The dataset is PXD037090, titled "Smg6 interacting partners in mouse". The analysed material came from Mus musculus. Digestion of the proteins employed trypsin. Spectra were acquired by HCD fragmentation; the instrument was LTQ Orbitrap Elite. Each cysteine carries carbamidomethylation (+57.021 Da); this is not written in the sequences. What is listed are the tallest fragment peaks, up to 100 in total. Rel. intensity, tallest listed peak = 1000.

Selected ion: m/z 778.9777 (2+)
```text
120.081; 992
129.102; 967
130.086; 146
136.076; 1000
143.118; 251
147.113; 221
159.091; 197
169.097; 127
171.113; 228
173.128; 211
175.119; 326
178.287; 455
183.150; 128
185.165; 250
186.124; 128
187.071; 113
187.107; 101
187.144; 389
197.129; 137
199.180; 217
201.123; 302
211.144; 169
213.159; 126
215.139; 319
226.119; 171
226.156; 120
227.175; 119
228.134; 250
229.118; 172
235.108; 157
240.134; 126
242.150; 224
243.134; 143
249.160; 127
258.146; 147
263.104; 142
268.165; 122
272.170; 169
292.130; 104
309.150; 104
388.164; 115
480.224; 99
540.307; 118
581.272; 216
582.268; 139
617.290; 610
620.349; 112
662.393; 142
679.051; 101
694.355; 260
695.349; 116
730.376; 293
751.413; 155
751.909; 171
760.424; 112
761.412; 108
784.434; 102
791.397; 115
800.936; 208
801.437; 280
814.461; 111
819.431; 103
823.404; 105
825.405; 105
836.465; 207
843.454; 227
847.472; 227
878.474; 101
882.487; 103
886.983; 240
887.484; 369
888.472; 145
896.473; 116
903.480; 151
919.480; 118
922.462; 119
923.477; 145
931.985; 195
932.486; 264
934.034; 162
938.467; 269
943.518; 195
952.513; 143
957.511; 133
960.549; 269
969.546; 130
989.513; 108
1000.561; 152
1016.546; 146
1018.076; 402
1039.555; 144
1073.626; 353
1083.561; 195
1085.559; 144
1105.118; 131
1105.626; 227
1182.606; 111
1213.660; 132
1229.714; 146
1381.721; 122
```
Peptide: TLLGVILNISCLLK (high, 90%)
Mods: only the fixed ones; Calculated monoisotopic mass: 1555.9371 Da; Precursor error: +2.4 ppm; Share of listed intensity explained: 17%; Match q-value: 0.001; Species: Mus musculus; Stretches of unproven order: T1-L2, G4-V5, N8-I9, S10-L13
Matched peaks: y1 at 147.11; y5 at 620.35; y7 at 847.47; y8 at 960.55; y9 at 1073.63; y11 at 1229.71; b2 at 215.14; y1-H2O at 129.10; y1-NH3 at 130.09; y8-NH3 at 943.52; b2-H2O at 197.13; a2 at 187.14